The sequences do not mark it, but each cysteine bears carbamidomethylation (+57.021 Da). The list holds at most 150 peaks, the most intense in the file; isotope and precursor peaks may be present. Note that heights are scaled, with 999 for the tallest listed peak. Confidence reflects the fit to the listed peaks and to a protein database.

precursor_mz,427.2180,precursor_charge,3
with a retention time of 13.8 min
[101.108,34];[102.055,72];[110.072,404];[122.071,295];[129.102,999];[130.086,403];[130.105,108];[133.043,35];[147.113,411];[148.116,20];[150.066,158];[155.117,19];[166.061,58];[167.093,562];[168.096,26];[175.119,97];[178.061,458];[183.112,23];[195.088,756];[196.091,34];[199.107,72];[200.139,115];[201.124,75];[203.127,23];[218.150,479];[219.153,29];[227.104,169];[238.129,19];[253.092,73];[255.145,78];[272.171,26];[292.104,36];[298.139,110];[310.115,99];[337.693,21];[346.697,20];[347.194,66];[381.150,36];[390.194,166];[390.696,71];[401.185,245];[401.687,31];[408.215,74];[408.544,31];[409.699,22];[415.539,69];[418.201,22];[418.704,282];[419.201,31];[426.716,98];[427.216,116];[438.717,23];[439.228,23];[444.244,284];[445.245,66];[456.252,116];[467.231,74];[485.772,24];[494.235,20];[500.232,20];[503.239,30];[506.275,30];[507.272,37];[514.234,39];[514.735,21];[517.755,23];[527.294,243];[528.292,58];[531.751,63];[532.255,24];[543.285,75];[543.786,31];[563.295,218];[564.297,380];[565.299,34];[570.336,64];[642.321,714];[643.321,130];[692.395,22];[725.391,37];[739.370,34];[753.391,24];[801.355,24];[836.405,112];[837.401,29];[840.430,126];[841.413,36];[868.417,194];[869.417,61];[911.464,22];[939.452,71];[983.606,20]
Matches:
#1 GHDAIRADPEAK - confident, 99%
Formula: C53H86N18O19 | Monoisotopic mass: 1278.6317 Da | Bond coverage: 8 of 11 | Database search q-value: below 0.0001 | Source protein: Large ribosomal subunit protein uL18 (DPMN_151457, A0A9D4J6Z2) | Location: 243-254 | Organism: Dreissena polymorpha | Precursor neutral mass: 1278.632 Da
Assignments: 147.113 (y1), 218.150 (y2), 347.194 (y3), 444.244 (y4), 485.772 (y9^2), 543.285 (y10^2), 195.088 (b2), 310.115 (b3), 381.150 (b4), 494.235 (b5), 836.405 (b8), 418.704 (b8^2), 467.231 (b9^2), 531.751 (b10^2), 129.102 (y1-18), 130.086 (y1-17), 200.139 (y2-18), 201.124 (y2-17), 292.104 (b3-18), 409.699 (b8-18^2), 167.093 (a2), 427.216 (parent^3), 199.107 (int. PE-28), 227.104 (int. PE), 253.092 (int. HD), 298.139 (int. PEA), 101.108 (K immonium), 102.055 (E immonium), 110.072 (H immonium), 130.105 (y1-18+i), 148.116 (y1+i), 168.096 (a2+i), 196.091 (b2+i), 219.153 (y2+i), 445.245 (y4+i), 532.255 (b10^2+i), 543.786 (y10^2+i), 837.401 (b8+i)

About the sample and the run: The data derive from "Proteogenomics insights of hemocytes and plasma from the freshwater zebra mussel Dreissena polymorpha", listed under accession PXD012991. The sample analysed here came from Dreissena polymorpha. Protease for the digest: trypsin. Measurements were performed with Q Exactive as the instrument.